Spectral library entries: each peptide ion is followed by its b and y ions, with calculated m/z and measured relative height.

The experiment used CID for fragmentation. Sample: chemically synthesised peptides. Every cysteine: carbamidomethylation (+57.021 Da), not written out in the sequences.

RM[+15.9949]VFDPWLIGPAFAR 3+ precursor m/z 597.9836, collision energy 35
x=281.161 y=9.0 <y5++>
x=309.672 y=1.0 <y6++>
x=366.214 y=10.0 <y7++>
x=393.224 y=2.0 <y3>
x=422.756 y=9.0 <y8++>
x=464.262 y=3.0 <y4>
x=474.723 y=12.0 <b7++>
x=515.795 y=6.0 <y9++>
x=531.266 y=84.0 <b8++>
x=550.281 y=1.0 <b4>
x=561.314 y=45.0 <y5>
x=564.322 y=1.0 <y10++>
x=587.807 y=100.0 <b9++>
x=616.318 y=66.0 <b10++>
x=618.336 y=84.0 <y6>
x=665.308 y=4.0 <b5>
x=700.363 y=4.0 <b12++>
x=731.420 y=36.0 <y7>
x=773.897 y=4.0 <b13++>
x=809.416 y=2.0 <b14++>
x=844.504 y=5.0 <y8>
x=948.440 y=10.0 <b7>
x=1061.524 y=12.0 <b8>
x=1231.629 y=2.0 <b10>

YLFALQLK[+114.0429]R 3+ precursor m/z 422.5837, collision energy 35
x=175.119 y=3.0 <y1>
x=265.674 y=2.0 <y3++>
x=277.155 y=20.0 <b2>
x=329.703 y=2.0 <y4++>
x=386.245 y=9.0 <y5++>
x=417.257 y=7.0 <y2>
x=495.260 y=100.0 <b4>
x=530.341 y=15.0 <y3>
x=551.840 y=6.0 <y8++>
x=608.344 y=5.0 <b5>
x=658.399 y=5.0 <y4>
x=736.403 y=3.0 <b6>
x=771.484 y=2.0 <y5>

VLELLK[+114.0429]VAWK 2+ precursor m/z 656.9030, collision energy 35
x=213.160 y=15.0 <b2>
x=333.192 y=83.0 <y2>
x=342.202 y=32.0 <b3>
x=373.221 y=7.0 <y5++>
x=404.229 y=46.0 <y3>
x=405.758 y=3.0 <b6++>
x=429.763 y=6.0 <y6++>
x=455.286 y=34.0 <b4>
x=486.305 y=13.0 <y7++>
x=490.811 y=3.0 <b8++>
x=503.298 y=63.0 <y4>
x=550.827 y=56.0 <y8++>
x=568.370 y=48.0 <b5>
x=607.369 y=32.0 <y9++>
x=745.436 y=89.0 <y5>
x=810.508 y=28.0 <b6>
x=858.520 y=67.0 <y6>
x=909.577 y=35.0 <b7>
x=971.604 y=59.0 <y7>
x=980.614 y=100.0 <b8>
x=1100.646 y=34.0 <y8>
x=1166.693 y=36.0 <b9>
x=1213.730 y=1.0 <y9>

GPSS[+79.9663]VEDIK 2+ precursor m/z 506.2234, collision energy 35
x=147.113 y=5.0 <y1>
x=155.081 y=12.0 <b2>
x=242.114 y=17.0 <b3>
x=260.197 y=100.0 <y2>
x=375.224 y=26.0 <y3>
x=385.670 y=5.0 <y6++>
x=409.112 y=4.0 <b4>
x=429.186 y=6.0 <y7++>
x=477.713 y=36.0 <y8++>
x=603.335 y=35.0 <y5>
x=637.223 y=13.0 <b6>
x=752.250 y=62.0 <b7>
x=770.333 y=23.0 <y6>
x=857.365 y=6.0 <y7>
x=865.334 y=10.0 <b8>

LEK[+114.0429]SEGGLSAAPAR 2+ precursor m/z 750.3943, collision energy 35
x=343.209 y=50.0 <y3>
x=371.714 y=3.0 <y8++>
x=400.225 y=1.0 <y9++>
x=414.246 y=34.0 <y4>
x=485.272 y=52.0 <b3>
x=543.775 y=2.0 <b10++>
x=572.315 y=60.0 <y6>
x=627.820 y=4.0 <b12++>
x=629.331 y=100.0 <y12++>
x=663.338 y=3.0 <b13++>
x=685.399 y=15.0 <y7>
x=693.852 y=14.0 <y13++>
x=701.346 y=19.0 <b5>
x=742.421 y=57.0 <y8>
x=758.368 y=4.0 <b6>
x=799.442 y=42.0 <y9>
x=815.389 y=5.0 <b7>
x=928.485 y=46.0 <y10>
x=1015.517 y=72.0 <y11>
x=1086.543 y=22.0 <b10>
x=1157.580 y=48.0 <b11>
x=1257.655 y=5.0 <y12>
x=1325.670 y=5.0 <b13>

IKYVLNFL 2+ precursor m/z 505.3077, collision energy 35
x=242.186 y=36.0 <b2>
x=279.170 y=92.0 <y2>
x=393.213 y=60.0 <y3>
x=405.250 y=11.0 <b3>
x=439.760 y=40.0 <b7++>
x=448.766 y=1.0 <y7++>
x=605.366 y=9.0 <y5>
x=617.402 y=100.0 <b5>
x=731.445 y=60.0 <b6>
x=768.429 y=69.0 <y6>
x=878.513 y=55.0 <b7>
x=896.524 y=11.0 <y7>

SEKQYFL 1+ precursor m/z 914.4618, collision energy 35
x=279.170 y=2.0 <y2>
x=345.177 y=5.0 <b3>
x=442.234 y=1.0 <y3>
x=473.235 y=38.0 <b4>
x=570.292 y=12.0 <y4>
x=636.299 y=64.0 <b5>
x=698.387 y=30.0 <y5>
x=783.367 y=100.0 <b6>
x=827.430 y=2.0 <y6>

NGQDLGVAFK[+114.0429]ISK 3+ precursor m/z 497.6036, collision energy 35
x=147.113 y=4.0 <y1>
x=172.072 y=8.0 <b2>
x=234.145 y=17.0 <y2>
x=295.187 y=5.0 <y4++>
x=300.130 y=7.0 <b3>
x=347.229 y=22.0 <y3>
x=368.721 y=25.0 <y5++>
x=404.240 y=40.0 <y6++>
x=415.157 y=5.0 <b4>
x=453.774 y=23.0 <y7++>
x=482.285 y=63.0 <y8++>
x=528.241 y=2.0 <b5>
x=538.827 y=30.0 <y9++>
x=572.791 y=5.0 <b10++>
x=585.263 y=12.0 <b6>
x=589.367 y=16.0 <y4>
x=596.340 y=100.0 <y10++>
x=629.333 y=1.0 <b11++>
x=660.370 y=76.0 <y11++>
x=672.849 y=15.0 <b12++>
x=684.331 y=22.0 <b7>
x=688.880 y=92.0 <y12++>
x=736.435 y=27.0 <y5>
x=755.368 y=7.0 <b8>
x=807.472 y=15.0 <y6>
x=902.437 y=2.0 <b9>
x=906.541 y=1.0 <y7>
x=963.562 y=1.0 <y8>

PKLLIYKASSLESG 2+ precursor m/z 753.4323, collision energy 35
x=226.155 y=3.0 <b2>
x=292.114 y=3.0 <y3>
x=339.239 y=10.0 <b3>
x=389.701 y=2.0 <y8++>
x=452.323 y=21.0 <b4>
x=464.305 y=7.0 <b8++>
x=492.230 y=3.0 <y5>
x=507.821 y=2.0 <b9++>
x=527.774 y=1.0 <y10++>
x=551.337 y=4.0 <b10++>
x=565.407 y=43.0 <b5>
x=579.262 y=9.0 <y6>
x=584.316 y=4.0 <y11++>
x=607.879 y=9.0 <b11++>
x=640.858 y=5.0 <y12++>
x=650.299 y=15.0 <y7>
x=672.400 y=43.0 <b12++>
x=704.906 y=7.0 <y13++>
x=715.916 y=100.0 <b13++>
x=728.471 y=21.0 <b6>
x=778.394 y=12.0 <y8>
x=856.565 y=12.0 <b7>
x=927.603 y=11.0 <b8>
x=941.457 y=39.0 <y9>
x=1014.635 y=12.0 <b9>
x=1054.542 y=22.0 <y10>
x=1101.667 y=4.0 <b10>
x=1167.626 y=20.0 <y11>
x=1214.751 y=10.0 <b11>
x=1280.710 y=14.0 <y12>
x=1343.793 y=2.0 <b12>

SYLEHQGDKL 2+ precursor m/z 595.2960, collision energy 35
x=251.103 y=52.0 <b2>
x=260.197 y=15.0 <y2>
x=349.185 y=9.0 <y6++>
x=364.187 y=23.0 <b3>
x=375.224 y=3.0 <y3>
x=413.706 y=11.0 <y7++>
x=432.245 y=23.0 <y4>
x=465.701 y=5.0 <b8++>
x=470.248 y=100.0 <y8++>
x=493.229 y=11.0 <b4>
x=529.749 y=39.0 <b9++>
x=551.780 y=22.0 <y9++>
x=560.304 y=25.0 <y5>
x=630.288 y=27.0 <b5>
x=697.363 y=78.0 <y6>
x=758.347 y=32.0 <b6>
x=815.368 y=10.0 <b7>
x=826.405 y=72.0 <y7>
x=930.395 y=85.0 <b8>
x=939.489 y=73.0 <y8>
x=1058.490 y=8.0 <b9>

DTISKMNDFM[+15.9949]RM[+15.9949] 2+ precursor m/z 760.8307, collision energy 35
x=330.166 y=41.7 <b3>
x=417.198 y=16.7 <b4>
x=469.190 y=8.3 <y3>
x=488.688 y=8.3 <y7++>
x=545.293 y=8.3 <b5>
x=552.735 y=75.0 <y8++>
x=596.251 y=100.0 <y9++>
x=616.258 y=83.3 <y4>
x=652.793 y=41.7 <y10++>
x=676.333 y=33.3 <b6>
x=678.308 y=58.3 <b11++>
x=703.317 y=100.0 <y11++>
x=731.285 y=25.0 <y5>
x=790.376 y=16.7 <b7>
x=845.328 y=50.0 <y6>
x=905.403 y=83.3 <b8>
x=976.369 y=91.7 <y7>
x=1104.464 y=16.7 <y8>
x=1191.495 y=25.0 <y9>

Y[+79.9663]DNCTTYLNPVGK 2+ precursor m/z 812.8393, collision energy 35
x=303.203 y=3.0 <y3>
x=314.195 y=1.0 <y6++>
x=359.064 y=5.0 <b2>
x=395.727 y=3.0 <y7++>
x=400.255 y=99.0 <y4>
x=446.250 y=2.0 <y8++>
x=473.107 y=8.0 <b3>
x=496.774 y=7.0 <y9++>
x=514.298 y=91.0 <y5>
x=576.790 y=29.0 <y10++>
x=627.382 y=55.0 <y6>
x=633.137 y=28.0 <b4>
x=633.811 y=27.0 <y11++>
x=691.324 y=9.0 <y12++>
x=734.185 y=18.0 <b5>
x=790.446 y=100.0 <y7>
x=835.233 y=8.0 <b6>
x=891.493 y=48.0 <y8>
x=992.541 y=39.0 <y9>
x=998.296 y=17.0 <b7>
x=1111.380 y=43.0 <b8>
x=1152.572 y=24.0 <y10>
x=1225.423 y=64.0 <b9>
x=1266.615 y=5.0 <y11>
x=1322.476 y=3.0 <b10>
x=1381.642 y=1.0 <y12>
x=1421.544 y=25.0 <b11>
x=1478.566 y=9.0 <b12>

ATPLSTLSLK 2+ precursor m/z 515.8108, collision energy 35
x=173.092 y=2.0 <b2>
x=429.768 y=100.0 <y8++>
x=648.393 y=2.0 <y6>
x=858.529 y=10.0 <y8>

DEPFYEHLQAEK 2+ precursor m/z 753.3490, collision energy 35
x=245.077 y=2.0 <b2>
x=347.193 y=2.0 <y3>
x=475.251 y=3.0 <y4>
x=509.254 y=2.0 <y8++>
x=582.788 y=3.0 <y9++>
x=588.335 y=4.0 <y5>
x=631.314 y=100.0 <y10++>
x=652.261 y=1.0 <b5>
x=695.836 y=35.0 <y11++>
x=725.394 y=8.0 <y6>
x=854.437 y=8.0 <y7>
x=918.363 y=2.0 <b7>
x=1017.500 y=10.0 <y8>
x=1031.447 y=2.0 <b8>
x=1159.505 y=2.0 <b9>
x=1164.568 y=2.0 <y9>
x=1230.543 y=1.0 <b10>
x=1261.621 y=4.0 <y10>
x=1359.585 y=2.0 <b11>